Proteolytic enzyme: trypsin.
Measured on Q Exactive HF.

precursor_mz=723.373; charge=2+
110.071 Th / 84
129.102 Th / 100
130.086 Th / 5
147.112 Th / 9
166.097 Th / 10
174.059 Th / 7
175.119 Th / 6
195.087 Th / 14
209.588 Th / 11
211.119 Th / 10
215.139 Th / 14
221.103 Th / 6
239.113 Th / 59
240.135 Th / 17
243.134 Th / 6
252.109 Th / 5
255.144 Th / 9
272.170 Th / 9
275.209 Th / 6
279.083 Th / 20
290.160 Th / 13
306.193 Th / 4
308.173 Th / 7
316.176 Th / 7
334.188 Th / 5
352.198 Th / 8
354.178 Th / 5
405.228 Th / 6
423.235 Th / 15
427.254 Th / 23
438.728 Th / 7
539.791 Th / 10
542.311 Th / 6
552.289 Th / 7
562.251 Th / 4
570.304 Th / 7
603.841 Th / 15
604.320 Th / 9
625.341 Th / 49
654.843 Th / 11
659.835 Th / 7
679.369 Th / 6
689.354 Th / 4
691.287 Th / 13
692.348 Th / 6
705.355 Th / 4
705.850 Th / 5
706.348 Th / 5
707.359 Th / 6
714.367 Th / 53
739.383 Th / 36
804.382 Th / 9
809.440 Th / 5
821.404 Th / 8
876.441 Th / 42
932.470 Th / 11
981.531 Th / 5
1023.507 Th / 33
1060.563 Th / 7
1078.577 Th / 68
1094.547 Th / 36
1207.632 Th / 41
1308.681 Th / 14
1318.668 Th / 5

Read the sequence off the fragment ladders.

The precursor at m/z 723.373 with charge 2+ has a neutral mass of 1444.731 Da.

y series from the C-terminal end, starting value H2O + H+ (19.018):
y1 175.119: +156.101 = R
y2 272.170: +97.051 = P
y ion 625.341: +353.171 = a gap, left open
y ion 739.383: +114.042 = N
y ion 876.441: +137.058 = H
y ion 1023.507: +147.066 = F
y ion 1094.547: +71.040 = A
y ion 1207.632: +113.085 = L/I
y ion 1308.681: +101.049 = T
MH+ - last y ion: 137.06 = H

b ladder from the N-terminus, baseline proton = 1.007:
b2 239.113: +238.106 = a gap (could be H + T, in either order)
b3 352.198: +113.085 = L/I
b4 423.235: +71.037 = A
b5 570.304: +147.069 = F
b6 707.359: +137.055 = H
b7 821.404: +114.045 = N

Together the steps give HTLAFHN[gap 353.171]PR, with each open stretch written as its mass. L stands for leucine or isoleucine, which have the same mass.

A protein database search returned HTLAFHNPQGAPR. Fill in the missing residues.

- PQGA: calculated 353.170, observed 353.171
Whole peptide: calculated 1444.732 Da, measured 1444.731.

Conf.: 99%
Marked peaks: 110.071 is immonium H; 175.119 is y1; 211.119 is a2; 215.139 is TL internal; 221.103 is b2-H2O; 239.113 is b2; 252.109 is HN internal; 255.144 is y2-NH3; 272.170 is y2; 334.188 is b3-H2O; 352.198 is b3; 354.178 is PQGA internal; 405.228 is b4-H2O; 423.235 is b4; 438.728 is y8++; 542.311 is a5; 552.289 is b5-H2O; 570.304 is b5; 604.320 is y11++; 625.341 is y6; 654.843 is y12++; 679.369 is a6; 689.354 is b6-H2O; 707.359 is b6; 714.367 is prec-H2O++; 739.383 is y7; 804.382 is b7-NH3; 821.404 is b7; 876.441 is y8; 1023.507 is y9; 1094.547 is y10; 1207.632 is y11; 1308.681 is y12